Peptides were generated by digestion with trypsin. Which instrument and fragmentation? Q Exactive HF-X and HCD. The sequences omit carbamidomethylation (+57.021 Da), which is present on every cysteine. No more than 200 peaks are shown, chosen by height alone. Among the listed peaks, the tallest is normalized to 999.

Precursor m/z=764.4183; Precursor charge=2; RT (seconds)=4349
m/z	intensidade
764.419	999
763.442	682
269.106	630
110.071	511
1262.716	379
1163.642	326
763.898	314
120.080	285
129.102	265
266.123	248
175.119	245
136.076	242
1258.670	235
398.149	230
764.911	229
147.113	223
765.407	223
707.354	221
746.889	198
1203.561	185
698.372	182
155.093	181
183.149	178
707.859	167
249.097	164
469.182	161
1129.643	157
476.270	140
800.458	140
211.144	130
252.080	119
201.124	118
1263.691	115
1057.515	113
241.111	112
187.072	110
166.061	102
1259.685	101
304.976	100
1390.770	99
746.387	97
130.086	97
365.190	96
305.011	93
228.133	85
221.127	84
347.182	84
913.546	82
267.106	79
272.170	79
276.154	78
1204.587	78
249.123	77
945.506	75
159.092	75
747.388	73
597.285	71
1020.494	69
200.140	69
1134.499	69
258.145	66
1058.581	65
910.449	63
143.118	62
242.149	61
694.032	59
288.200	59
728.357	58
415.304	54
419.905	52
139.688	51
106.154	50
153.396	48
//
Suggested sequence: HQVSYLGLLENVR (prob. 0.99)
Modifications: none
Monoisotopic mass: 1526.8205 Da
Precursor mass error: +1.0 ppm
Intensity explained: 31%
Bonds covered: 6 of 12
Peaks accounted for: 110.071 -> imm(H); 136.076 -> imm(Y); 175.119 -> y1; 249.097 -> b2-NH3; 266.123 -> b2; 347.182 -> b3-H2O; 365.190 -> b3; 597.285 -> b5-H2O; 764.419 -> precursor 2+; 800.458 -> y7; 913.546 -> y8; 1058.581 -> y9-H2O; 1163.642 -> y10; 1262.716 -> y11; 1390.770 -> y12